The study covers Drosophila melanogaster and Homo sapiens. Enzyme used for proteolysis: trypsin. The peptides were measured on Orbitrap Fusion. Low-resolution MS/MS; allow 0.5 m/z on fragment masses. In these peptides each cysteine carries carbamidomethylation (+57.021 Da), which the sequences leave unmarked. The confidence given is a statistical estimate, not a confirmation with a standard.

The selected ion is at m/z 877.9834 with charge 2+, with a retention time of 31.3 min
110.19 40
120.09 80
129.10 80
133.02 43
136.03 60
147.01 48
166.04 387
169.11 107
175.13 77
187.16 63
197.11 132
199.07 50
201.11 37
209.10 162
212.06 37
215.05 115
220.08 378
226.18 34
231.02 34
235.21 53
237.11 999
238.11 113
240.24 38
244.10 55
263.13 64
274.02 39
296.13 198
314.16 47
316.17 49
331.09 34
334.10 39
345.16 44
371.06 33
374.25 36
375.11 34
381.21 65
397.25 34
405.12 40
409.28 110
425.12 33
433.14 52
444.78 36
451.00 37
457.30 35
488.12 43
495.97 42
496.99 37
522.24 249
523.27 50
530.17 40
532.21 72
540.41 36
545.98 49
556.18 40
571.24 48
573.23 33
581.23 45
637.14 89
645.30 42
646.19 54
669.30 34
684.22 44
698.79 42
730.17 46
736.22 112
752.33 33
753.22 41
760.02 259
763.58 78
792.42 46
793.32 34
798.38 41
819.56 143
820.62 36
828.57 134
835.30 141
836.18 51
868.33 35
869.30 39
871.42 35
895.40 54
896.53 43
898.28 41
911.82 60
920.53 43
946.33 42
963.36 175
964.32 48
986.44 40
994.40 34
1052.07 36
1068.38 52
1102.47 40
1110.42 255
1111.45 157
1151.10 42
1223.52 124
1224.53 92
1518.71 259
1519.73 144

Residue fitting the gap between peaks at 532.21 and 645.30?
Here the gap is 113.09, a match for leucine or isoleucine (L/I) with its residue mass of 113.08.

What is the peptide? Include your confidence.
* VHPVVLFQVVDAFER, probability 0.99

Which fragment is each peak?
237.11 (b2), 1518.71 (y13), 760.02 (y13²⁺), 1110.42 (y9), 522.24 (y4), 963.36 (y8), 209.10 (a2), 1111.45 (y9 iso1), 1519.73 (y13 iso1), 819.56 (y14-H2O²⁺), 835.30 (y7), 828.57 (y14²⁺), 1223.52 (y10), 736.22 (y6), 409.28 (y7-H2O²⁺), 1224.53 (y10 iso1), 637.14 (y5), 120.09 (imm F), 175.13 (y1), 532.21 (b5), 836.18 (y7 iso1), 523.27 (y4 iso1), 316.17 (b3-H2O), 964.32 (y8 iso1), 792.42 (b7), 920.53 (b8), 946.33 (y8-NH3), 645.30 (b6), 405.12 (a4), 334.10 (b3), 451.00 (y3)

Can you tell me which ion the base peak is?
The signal at m/z 237.11 corresponds to b2, namely the first 2 residues (VH), charge 1+.